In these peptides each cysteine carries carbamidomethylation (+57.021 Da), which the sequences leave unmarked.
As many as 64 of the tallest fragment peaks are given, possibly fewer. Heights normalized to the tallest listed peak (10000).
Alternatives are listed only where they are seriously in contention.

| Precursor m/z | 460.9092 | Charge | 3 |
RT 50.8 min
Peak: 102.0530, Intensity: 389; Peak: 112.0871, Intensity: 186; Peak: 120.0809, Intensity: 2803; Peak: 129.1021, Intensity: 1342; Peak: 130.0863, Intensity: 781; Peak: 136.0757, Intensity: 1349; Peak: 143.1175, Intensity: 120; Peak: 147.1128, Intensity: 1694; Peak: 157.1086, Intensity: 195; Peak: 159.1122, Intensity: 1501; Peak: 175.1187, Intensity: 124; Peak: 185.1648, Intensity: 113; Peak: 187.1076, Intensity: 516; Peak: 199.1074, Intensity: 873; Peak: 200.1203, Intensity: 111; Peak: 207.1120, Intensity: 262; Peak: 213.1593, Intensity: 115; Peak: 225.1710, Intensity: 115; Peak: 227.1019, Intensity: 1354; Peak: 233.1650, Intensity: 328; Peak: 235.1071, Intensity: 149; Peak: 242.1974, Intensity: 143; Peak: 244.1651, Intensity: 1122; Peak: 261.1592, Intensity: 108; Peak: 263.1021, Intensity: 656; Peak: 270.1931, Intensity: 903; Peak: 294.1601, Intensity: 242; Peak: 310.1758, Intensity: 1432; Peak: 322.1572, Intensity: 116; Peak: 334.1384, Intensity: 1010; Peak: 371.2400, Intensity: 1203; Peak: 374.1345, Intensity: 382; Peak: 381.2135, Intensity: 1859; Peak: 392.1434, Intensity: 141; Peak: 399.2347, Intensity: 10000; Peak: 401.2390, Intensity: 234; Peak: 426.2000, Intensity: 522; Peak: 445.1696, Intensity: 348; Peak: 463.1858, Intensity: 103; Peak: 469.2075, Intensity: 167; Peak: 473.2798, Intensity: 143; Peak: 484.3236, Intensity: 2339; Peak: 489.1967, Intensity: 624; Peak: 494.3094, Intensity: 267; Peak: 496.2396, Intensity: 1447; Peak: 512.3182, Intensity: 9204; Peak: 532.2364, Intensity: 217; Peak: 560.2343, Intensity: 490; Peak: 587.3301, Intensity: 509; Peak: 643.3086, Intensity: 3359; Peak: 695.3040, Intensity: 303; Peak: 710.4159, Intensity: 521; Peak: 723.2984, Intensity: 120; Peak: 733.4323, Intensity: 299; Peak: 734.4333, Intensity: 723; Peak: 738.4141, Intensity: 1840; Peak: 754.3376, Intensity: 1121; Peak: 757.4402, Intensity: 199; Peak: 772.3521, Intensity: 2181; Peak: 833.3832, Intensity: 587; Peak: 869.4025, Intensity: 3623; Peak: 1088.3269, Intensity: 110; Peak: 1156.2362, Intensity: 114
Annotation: 147.11 y1; 310.18 y2; 381.21 y3; 496.24 y4; 643.31 y5; 322.16 y5++; 772.35 y6; 869.40 y7; 270.19 b2; 399.23 b3; 200.12 b3++; 512.32 b4; 738.41 b6; 129.10 y1-H2O; 130.09 y1-NH3; 754.34 y6-H2O; 426.20 y7-H2O++; 494.31 b4-H2O; 242.20 a2; 371.24 a3; 484.32 a4; 710.42 a6; 199.11 PE-CO internal; 207.11 AY-CO internal; 227.10 PE internal; 235.11 AY internal; 263.10 FD internal; 334.14 FDA internal; 374.13 EFD-H2O internal; 392.14 EFD internal; 489.20 PEFD internal; 560.23 PEFDA internal; 723.30 PEFDAY internal; 112.09 immonium R-NH3; 120.08 immonium F; 136.08 immonium Y
Sequence: RIELPEFDAYK
Probability: 99%
Modifications: none
Chemical formula: C64H97N15O19
Calculated monoisotopic mass: 1379.7085 Da
Error: -2.0 ppm
Protein: 1,3-beta-glucanosyltransferase (SMACR_00788, A0A8S9A0L5)
Residues: 320-330

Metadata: The specimen is from Sordaria macrospora. Conditions of this sample: strain: R19027 (wild type); genotype: wild type; genome: PRJNA391581; material: mycelium; time: 7 days; medium: BMM liquid medium; method: trypsin digestion, pH 8. Cleavage enzyme: trypsin.